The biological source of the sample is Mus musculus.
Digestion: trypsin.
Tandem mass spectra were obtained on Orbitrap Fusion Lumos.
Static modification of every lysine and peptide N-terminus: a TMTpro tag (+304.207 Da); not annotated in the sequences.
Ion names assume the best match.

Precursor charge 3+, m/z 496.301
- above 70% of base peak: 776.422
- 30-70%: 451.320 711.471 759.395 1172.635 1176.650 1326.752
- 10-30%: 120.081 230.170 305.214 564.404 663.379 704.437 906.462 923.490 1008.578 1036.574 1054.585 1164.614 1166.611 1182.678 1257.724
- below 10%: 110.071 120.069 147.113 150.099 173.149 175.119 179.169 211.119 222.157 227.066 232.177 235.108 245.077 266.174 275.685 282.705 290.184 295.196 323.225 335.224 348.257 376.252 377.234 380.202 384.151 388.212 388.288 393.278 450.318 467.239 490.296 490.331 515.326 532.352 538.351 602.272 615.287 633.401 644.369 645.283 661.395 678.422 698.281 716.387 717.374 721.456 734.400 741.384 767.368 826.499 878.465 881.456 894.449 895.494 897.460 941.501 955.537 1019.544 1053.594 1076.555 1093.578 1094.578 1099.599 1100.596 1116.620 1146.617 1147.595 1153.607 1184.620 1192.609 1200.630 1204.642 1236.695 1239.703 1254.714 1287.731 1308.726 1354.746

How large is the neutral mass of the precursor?
Take the m/z, subtract 1.00728, multiply what remains by 3, and you get 1485.881 Da.

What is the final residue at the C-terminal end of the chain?
Residue: lysine (K).

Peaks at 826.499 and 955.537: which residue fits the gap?
The difference is 129.038, which corresponds to glutamate (E), residue mass 129.043.

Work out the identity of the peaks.
F immonium 120.081; internal-ED-H2O 227.066; internal-ED 245.077; y2^2 282.705; cleaved tag 305.214; a1 348.257; b1 376.252; b4-NH3^2 380.202; y1 451.320; parent-H2O^3 490.296; b2-NH3 515.326; b2 532.352; y2 564.404; a3 633.401; b3-NH3 644.369; b3 661.395; y3 711.471; b4-NH3 759.395; b4 776.422; y4 826.499; a5 895.494; b5-NH3 906.462; b5 923.490; y5 955.537; a6 1008.578; b6-NH3 1019.544; b6 1036.574

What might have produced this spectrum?
- AREDFIK | almost certain, 99%